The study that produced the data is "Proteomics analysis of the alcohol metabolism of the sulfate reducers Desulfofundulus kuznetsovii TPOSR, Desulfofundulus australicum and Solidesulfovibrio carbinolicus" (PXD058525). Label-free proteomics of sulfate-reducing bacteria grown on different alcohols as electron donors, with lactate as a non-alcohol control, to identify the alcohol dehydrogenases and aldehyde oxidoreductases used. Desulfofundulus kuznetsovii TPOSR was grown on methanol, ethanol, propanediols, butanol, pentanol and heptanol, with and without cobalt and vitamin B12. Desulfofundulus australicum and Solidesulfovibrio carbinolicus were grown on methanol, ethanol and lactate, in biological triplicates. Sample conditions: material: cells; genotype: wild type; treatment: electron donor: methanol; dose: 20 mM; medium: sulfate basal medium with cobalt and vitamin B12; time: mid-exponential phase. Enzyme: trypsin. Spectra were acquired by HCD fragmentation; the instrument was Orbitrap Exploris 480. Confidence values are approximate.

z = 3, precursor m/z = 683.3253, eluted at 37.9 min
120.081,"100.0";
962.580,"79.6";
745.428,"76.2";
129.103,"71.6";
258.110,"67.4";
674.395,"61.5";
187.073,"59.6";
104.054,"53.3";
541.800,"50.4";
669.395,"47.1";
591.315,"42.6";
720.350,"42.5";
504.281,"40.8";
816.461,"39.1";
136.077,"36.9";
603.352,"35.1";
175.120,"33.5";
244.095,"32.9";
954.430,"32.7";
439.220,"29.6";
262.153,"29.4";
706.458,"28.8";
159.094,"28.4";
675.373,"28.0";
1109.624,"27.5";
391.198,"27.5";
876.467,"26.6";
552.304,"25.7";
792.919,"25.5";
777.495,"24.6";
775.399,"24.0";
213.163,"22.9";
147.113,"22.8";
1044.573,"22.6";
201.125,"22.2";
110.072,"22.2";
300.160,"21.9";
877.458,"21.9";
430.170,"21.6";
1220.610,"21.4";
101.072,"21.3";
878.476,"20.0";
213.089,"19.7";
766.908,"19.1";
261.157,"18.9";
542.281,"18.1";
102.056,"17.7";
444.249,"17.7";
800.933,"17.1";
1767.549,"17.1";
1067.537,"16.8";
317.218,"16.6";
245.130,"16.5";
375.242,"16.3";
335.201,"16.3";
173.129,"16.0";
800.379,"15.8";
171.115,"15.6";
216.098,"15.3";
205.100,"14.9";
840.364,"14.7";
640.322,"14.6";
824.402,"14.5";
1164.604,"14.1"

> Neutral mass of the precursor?
From (m/z − 1.00728) × 3 we get 2046.954 Da.

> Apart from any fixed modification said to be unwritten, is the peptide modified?
Modifications to report: none.

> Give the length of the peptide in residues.
The peptide is 19 residues long.

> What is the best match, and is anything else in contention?
NEWANNVGGETMAAVIESR
Estimated probability: 0.99

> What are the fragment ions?
| m/z | ion |
|---|---|
| 175.120 | y1 |
| 262.153 | y2 |
| 391.198 | y3 |
| 504.281 | y4 |
| 603.352 | y5 |
| 674.395 | y6 |
| 745.428 | y7 |
| 876.467 | y8 |
| 1220.610 | y12 |
| 244.095 | b2 |
| 430.170 | b3 |
| 245.130 | y2-NH3 |
| 216.098 | a2 |
| 102.056 | immonium E |
| 104.054 | immonium M |
| 159.094 | immonium W |

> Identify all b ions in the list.
b2 and b3.

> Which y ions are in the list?
y1, y2, y3, y4, y5, y6, y7, y8 and y12.